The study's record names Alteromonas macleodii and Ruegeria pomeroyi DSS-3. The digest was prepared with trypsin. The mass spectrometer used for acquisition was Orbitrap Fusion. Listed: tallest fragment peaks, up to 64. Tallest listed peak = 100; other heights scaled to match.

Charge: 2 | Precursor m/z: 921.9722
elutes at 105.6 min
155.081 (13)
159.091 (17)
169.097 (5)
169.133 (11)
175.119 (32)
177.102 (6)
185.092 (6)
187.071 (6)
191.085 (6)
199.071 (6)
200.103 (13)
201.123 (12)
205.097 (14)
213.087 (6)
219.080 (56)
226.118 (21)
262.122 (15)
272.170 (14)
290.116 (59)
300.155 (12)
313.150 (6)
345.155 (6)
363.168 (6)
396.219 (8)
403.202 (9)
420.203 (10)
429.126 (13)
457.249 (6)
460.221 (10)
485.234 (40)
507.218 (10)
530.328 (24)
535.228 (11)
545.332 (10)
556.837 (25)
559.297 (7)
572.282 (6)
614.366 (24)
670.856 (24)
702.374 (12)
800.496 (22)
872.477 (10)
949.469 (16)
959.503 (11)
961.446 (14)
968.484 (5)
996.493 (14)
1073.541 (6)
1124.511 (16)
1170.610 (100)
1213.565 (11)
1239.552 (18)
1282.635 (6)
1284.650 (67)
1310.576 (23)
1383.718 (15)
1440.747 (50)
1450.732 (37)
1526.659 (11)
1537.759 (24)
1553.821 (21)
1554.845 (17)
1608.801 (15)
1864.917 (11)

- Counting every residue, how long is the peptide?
  18 residues.

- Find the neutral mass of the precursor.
  Taking the proton mass 1.00728 off the m/z and then multiplying by 2 gives 1841.930 Da.

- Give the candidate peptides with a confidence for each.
  M[Oxidation]AALGVNPNSGLGDLLER
Posterior probability: 99%
Next best: none found

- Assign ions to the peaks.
  175.119 [y1]; 530.328 [y4]; 702.374 [y6]; 872.477 [y8]; 959.503 [y9]; 1073.541 [y10]; 1170.610 [y11]; 1284.650 [y12]; 1383.718 [y13]; 1440.747 [y14]; 1553.821 [y15]; 219.080 [b2]; 290.116 [b3]; 403.202 [b4]; 460.221 [b5]; 559.297 [b6]; 155.081 [b2-CH4SO]; 226.118 [b3-CH4SO]; 396.219 [b5-CH4SO]; 191.085 [a2]; 262.122 [a3]
Likely also present: GFLSEADYNNVVDNMR, charge 2, m/z 922.41; its peaks: 205.097 [b2]; 420.203 [y3]; 535.228 [y4]; 961.446 [y8]; 1124.511 [y9]; 1310.576 [y11]; 1526.659 [y13]